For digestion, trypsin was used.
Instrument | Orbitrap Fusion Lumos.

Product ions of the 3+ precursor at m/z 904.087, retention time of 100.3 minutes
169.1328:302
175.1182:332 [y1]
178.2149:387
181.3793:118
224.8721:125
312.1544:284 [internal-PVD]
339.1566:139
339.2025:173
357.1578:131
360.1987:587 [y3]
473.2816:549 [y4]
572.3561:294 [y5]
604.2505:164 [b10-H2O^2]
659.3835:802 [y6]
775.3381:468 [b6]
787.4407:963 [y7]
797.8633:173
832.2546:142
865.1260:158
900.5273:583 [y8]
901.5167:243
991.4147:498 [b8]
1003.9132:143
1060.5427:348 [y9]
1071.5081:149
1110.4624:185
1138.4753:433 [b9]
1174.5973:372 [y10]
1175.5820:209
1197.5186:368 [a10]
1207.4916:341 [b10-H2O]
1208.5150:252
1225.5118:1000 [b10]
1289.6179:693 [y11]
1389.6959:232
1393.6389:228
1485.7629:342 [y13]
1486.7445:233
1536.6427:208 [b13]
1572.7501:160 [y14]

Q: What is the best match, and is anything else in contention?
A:
#1 YDRPQDSEFSPVDNC[Carbamidomethyl]LQSVLGQR (confidence 99%)

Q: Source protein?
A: Striatin-interacting protein 2 (STRIP2, Q9ULQ0), residues 779 to 801.

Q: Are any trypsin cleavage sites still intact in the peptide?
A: Zero missed sites.

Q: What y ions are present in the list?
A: y1, y3, y4, y5, y6, y7, y8, y9, y10, y11, y13 and y14.

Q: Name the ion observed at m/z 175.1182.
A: The annotation at m/z 175.1182 is y1, which stands for the last residue (R), charge 1+.